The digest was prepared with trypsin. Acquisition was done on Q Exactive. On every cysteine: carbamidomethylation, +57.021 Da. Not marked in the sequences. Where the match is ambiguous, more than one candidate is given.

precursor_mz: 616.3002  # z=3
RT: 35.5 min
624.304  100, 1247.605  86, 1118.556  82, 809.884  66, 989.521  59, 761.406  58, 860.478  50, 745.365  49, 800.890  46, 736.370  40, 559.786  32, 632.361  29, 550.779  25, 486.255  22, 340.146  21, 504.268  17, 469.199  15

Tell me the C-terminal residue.
Lysine (K).

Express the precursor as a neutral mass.
It comes to 1845.879 Da, via (m/z − 1.00728) × 3.

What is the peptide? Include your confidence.
EVEEIEEEVEKEVEK [0.99]

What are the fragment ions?
b3-H2O at 340.146, b4-H2O at 469.199, y4-H2O at 486.255, y4 at 504.268, y9-H2O++ at 550.779, y9++ at 559.786, y10++ at 624.304, y5 at 632.361, y12-H2O++ at 736.370, y12++ at 745.365, y6 at 761.406, y13-H2O++ at 800.890, y13++ at 809.884, y7 at 860.478, y8 at 989.521, y9 at 1118.556, y10 at 1247.605

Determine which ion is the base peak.
The ion y10++ accounts for m/z 624.304: the last 10 residues (EEEVEKEVEK), charge 2+.